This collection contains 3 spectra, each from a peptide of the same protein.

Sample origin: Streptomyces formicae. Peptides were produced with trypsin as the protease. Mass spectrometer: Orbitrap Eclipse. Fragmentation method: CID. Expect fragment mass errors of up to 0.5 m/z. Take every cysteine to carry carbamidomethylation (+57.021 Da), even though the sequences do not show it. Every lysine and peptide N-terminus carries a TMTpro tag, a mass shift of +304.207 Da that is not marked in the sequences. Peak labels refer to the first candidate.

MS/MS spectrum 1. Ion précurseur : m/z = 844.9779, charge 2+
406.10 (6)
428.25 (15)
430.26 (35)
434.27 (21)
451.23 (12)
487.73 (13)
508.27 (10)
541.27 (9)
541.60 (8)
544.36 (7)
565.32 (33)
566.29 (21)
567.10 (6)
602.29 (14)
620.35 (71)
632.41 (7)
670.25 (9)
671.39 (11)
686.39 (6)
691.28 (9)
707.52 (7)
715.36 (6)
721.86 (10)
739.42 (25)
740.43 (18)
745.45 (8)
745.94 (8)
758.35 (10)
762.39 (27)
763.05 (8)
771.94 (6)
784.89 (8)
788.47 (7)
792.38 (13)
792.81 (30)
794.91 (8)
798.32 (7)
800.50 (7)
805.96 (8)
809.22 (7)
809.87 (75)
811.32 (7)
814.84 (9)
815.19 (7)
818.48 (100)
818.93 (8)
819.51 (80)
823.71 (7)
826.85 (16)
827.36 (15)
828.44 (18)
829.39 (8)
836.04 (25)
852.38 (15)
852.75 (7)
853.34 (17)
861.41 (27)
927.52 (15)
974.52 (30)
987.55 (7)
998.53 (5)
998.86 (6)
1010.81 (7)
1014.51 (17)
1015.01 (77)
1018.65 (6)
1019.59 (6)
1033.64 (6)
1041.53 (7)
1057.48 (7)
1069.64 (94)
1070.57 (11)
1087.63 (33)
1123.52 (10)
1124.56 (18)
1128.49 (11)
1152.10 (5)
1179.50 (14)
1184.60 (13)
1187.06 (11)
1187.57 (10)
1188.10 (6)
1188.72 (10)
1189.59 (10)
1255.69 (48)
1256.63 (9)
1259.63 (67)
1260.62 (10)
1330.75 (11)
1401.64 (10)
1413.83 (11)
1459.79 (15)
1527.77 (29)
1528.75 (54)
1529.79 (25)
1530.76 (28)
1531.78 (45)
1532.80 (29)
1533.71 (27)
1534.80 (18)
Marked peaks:
430.26 y4
434.27 b1
602.29 y6 or b3-H2O
620.35 b3
691.28 b4
715.36 y7
762.39 b5
828.44 y8
829.39 y8 isotope
836.04 precursor-H2O 2+
861.41 b6
927.52 y9
974.52 b7
998.53 y10
1069.64 y11
1070.57 y11 isotope
1087.63 b8
1184.60 y12
1255.69 y13
1256.63 y13 isotope
1259.63 b10
1260.62 b10 isotope
1330.75 b11
1401.64 b12
Match: EADAAVLIGDAALR
Assignment confidence: 0.99

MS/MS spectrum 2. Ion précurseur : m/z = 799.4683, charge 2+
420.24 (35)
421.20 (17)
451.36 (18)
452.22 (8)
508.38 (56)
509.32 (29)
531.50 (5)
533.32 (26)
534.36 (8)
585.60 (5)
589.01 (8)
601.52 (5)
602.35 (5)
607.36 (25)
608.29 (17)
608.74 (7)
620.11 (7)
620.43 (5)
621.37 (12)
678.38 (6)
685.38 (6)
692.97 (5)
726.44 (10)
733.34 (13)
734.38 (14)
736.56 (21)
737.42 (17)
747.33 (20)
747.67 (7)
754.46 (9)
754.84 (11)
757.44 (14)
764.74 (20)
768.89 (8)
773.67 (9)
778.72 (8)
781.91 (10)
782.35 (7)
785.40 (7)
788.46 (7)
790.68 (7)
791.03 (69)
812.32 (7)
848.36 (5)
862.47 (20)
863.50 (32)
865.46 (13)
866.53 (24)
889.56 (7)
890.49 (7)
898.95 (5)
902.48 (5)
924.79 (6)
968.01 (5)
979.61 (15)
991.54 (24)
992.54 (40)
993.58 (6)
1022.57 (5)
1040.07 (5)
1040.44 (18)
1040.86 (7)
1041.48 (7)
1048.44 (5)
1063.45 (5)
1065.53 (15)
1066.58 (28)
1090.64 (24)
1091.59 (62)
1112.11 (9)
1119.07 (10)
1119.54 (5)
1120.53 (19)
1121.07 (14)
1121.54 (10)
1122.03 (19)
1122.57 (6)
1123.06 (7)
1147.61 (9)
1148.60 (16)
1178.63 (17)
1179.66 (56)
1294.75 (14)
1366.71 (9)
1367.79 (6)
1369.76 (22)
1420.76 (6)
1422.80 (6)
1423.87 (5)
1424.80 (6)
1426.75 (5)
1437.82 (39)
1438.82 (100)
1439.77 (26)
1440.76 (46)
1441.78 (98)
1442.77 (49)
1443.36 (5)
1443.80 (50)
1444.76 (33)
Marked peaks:
420.24 b1
451.36 y1
508.38 y2
533.32 b2
534.36 b2 isotope
602.35 b3-H2O
607.36 y3
620.43 b3
733.34 b4
736.56 y4
862.47 b5
865.46 y5
991.54 b6
1065.53 y7
1090.64 b7
1147.61 b8
1178.63 y8
Match: DLSLEEVGK
Assignment confidence: 0.99

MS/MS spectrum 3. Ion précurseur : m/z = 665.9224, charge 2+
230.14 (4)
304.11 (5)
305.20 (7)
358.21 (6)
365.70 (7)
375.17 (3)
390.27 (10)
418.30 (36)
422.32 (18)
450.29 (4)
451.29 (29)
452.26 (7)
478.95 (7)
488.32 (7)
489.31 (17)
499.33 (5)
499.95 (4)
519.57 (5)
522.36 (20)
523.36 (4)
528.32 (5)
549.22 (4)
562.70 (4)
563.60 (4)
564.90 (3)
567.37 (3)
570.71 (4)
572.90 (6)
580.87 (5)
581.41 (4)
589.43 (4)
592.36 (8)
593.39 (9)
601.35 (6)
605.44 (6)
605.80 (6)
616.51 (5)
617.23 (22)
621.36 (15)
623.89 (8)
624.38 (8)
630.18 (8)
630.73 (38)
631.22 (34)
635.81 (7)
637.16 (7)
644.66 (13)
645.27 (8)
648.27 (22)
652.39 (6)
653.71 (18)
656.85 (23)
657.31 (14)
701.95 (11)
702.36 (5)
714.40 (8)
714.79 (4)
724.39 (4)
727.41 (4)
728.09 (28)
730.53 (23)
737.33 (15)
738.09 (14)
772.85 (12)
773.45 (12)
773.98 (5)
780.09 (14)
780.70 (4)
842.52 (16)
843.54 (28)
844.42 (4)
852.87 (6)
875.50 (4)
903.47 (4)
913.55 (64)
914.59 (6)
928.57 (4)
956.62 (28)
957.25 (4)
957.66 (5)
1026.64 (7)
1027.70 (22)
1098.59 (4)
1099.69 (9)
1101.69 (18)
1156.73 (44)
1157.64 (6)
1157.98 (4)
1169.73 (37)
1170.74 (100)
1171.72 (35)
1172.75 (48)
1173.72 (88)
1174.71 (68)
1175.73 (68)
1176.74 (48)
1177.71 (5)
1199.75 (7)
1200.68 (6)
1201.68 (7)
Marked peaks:
304.11 y2
375.17 y3
390.27 a1
418.30 b1
488.32 y4
489.31 b2
589.43 a3
601.35 y5
656.85 precursor-H2O 2+
714.40 y6
730.53 b4
842.52 y7
843.54 b5
844.42 b5 isotope
913.55 y8
914.59 y8 isotope
956.62 b6
1027.70 b7
1156.73 b8
1157.64 b8 isotope
Match: LAQLLLAER
Assignment confidence: 0.99

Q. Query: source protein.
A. Chorismate dehydratase (mqnA, A0A291QDT4).

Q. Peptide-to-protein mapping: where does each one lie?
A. LAQLLLAER (140-148), EADAAVLIGDAALR (168-181), DLSLEEVGK (240-248).

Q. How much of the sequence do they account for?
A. Residue count: 32 covered of 307 total (10%).